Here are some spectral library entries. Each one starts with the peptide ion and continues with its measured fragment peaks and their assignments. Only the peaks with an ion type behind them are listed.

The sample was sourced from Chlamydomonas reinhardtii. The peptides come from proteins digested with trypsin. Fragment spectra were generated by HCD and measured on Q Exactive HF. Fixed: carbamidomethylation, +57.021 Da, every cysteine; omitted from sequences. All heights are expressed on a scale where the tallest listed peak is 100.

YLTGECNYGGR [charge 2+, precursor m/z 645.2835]
[
102.06 -- 3 E immonium
131.08 -- 2 internal TG-CO
133.04 -- 4 C(cam) immonium
136.08 -- 100 Y immonium
158.09 -- 3 y1-NH3
159.08 -- 9 internal TG
175.12 -- 8 y1
187.07 -- 3 internal GE
187.14 -- 4 internal LT-CO
215.14 -- 4 internal LT
232.14 -- 4 y2
249.16 -- 85 a2
270.11 -- 4 internal TGE-H2O
277.15 -- 20 b2
288.12 -- 5 internal TGE
289.16 -- 14 y3
363.65 -- 3 y6++
452.23 -- 8 y4
498.20 -- 2 y9-H2O++
507.21 -- 4 y9++
549.24 -- 3 y5-NH3
566.26 -- 9 y5
709.27 -- 2 y6-NH3
726.30 -- 22 y6
855.34 -- 8 y7
912.36 -- 30 y8
1013.41 -- 60 y9
]
Chance of being right: 99%

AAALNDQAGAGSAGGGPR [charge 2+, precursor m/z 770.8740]
[
101.07 -- 40 Q immonium
143.08 -- 37 b2
175.12 -- 35 y1
214.12 -- 100 b3
243.11 -- 71 internal AGGG
256.16 -- 38 internal AAL
257.12 -- 20 internal QAG
272.17 -- 46 y2
299.21 -- 28 a4
327.20 -- 15 b4
443.23 -- 23 y5
658.32 -- 56 y8
729.36 -- 27 y9
786.38 -- 89 y10
857.42 -- 79 y11
985.47 -- 25 y12
1100.49 -- 33 y13
1214.55 -- 40 y14
]
Chance of being right: 90%